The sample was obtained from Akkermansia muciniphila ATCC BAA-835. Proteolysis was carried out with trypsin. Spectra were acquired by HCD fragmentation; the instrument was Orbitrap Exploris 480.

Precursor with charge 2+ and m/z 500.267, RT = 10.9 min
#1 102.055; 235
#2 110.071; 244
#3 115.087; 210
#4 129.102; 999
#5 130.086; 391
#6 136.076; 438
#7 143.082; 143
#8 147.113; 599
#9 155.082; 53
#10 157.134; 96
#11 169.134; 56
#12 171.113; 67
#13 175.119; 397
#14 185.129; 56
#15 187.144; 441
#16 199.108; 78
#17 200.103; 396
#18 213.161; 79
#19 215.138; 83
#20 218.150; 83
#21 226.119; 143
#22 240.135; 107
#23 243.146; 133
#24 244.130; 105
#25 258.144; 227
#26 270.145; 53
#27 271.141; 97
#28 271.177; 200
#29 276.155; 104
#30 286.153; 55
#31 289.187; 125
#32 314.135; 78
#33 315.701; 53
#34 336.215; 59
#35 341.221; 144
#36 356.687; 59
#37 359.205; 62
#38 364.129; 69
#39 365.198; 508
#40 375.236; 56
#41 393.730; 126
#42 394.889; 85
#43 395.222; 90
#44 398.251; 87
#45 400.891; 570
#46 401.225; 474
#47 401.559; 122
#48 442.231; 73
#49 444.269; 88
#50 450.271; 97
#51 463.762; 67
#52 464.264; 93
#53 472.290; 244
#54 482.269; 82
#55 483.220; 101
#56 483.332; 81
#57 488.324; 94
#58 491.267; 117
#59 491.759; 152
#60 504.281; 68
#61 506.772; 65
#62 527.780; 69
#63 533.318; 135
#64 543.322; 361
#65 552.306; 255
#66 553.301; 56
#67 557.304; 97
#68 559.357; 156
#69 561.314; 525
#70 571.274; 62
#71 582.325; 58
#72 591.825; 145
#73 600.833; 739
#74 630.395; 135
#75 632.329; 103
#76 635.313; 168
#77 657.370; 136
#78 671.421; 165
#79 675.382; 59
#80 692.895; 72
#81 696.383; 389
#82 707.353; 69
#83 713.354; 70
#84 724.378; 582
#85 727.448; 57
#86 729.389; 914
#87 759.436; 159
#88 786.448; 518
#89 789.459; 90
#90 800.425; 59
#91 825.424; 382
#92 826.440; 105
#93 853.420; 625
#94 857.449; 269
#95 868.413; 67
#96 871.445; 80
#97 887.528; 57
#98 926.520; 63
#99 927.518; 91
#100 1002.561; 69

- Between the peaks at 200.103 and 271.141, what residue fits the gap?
  Gap of 71.038 observed, consistent with residue mass 71.037 for alanine (A).

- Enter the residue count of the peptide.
  10 amino acid residues.

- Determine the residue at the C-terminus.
  Arginine, written R.

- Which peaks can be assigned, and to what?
  y(1)+ +R = 175.119, y(3)+ +SL = 375.236, y(4)+ +E = 504.281, y(6)+ +PQ = 729.389, y(6)++ = 365.198, y(7)+ +A = 800.425, y(8)+ +G = 857.449, b(2)+ +AA = 143.082, b(3)+ +G = 200.103, b(4)+ +A = 271.141, y(2)-NH3+ = 271.177, y(6)-NH3++ = 356.687, a(2)+ = 115.087, a(4)+ = 243.146, internal GAP = 226.119, immonium E = 102.055

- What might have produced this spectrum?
  AAGAPQESLR - strong, 95%
Likely interfering peptide: TIDKALSPR [z=2] - b(2)+ = 215.138, y(3)+ = 359.205, y(4)+ = 472.290, y(5)+ = 543.322, y(6)+ = 671.421, y(7)+ = 786.448